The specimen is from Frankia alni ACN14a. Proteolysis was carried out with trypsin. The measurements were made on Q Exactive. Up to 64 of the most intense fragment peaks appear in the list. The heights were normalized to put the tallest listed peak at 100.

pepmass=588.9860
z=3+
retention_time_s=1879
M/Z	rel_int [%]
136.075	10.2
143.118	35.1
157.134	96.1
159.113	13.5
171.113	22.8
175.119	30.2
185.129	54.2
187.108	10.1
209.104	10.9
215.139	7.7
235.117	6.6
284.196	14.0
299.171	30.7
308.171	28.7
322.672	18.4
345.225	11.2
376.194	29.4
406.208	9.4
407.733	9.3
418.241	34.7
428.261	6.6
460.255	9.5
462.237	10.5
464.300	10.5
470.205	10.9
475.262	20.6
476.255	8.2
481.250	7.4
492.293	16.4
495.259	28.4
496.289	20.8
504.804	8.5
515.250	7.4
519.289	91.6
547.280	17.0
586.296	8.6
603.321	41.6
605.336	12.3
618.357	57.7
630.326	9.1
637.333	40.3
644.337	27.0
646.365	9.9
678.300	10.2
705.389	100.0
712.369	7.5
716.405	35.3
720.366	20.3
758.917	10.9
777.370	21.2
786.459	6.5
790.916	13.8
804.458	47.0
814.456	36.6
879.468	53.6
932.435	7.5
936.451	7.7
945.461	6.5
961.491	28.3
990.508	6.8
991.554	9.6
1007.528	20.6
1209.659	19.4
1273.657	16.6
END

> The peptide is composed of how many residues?
The peptide has 18 residues.

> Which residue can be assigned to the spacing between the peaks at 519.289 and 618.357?
The difference is 99.068, which corresponds to valine (V), residue mass 99.068.

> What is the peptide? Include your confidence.
ALVAHPGPAM(ox)VSVTGSVR
Est. probability: 99%
Runners-up: nothing close

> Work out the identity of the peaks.
- internal VA-28, 143.118
- a2, 157.134
- internal VS-28, 159.113
- internal VA, 171.113
- y1, 175.119
- b2, 185.129
- internal VS, 187.108
- internal AH, 209.104
- internal HP, 235.117
- b3, 284.196
- internal VAH, 308.171
- b9^2, 407.733
- y4, 418.241
- a5, 464.300
- internal PGPAM(ox), 470.205
- y9^2, 476.255
- b10^2, 481.250
- b5, 492.293
- y5, 519.289
- y13-64^2, 605.336
- y6, 618.357
- y13^2, 637.333
- b7, 646.365
- y7, 705.389
- y16-64^2, 758.917
- a9, 786.459
- y16^2, 790.916
- y8, 804.458
- b9, 814.456
- b10, 961.491
- y13-64, 1209.659
- y13, 1273.657

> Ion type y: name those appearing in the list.
y1, y4, y5, y6, y7, y8, y9, y13 and y16.

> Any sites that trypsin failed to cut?
Zero.

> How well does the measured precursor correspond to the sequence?
Theoretical m/z = 588.9857, thus error = +0.5 ppm.

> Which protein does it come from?
Aldehyde dehydrogenase (FRAAL6022, Q0RD28), residues 212 to 229.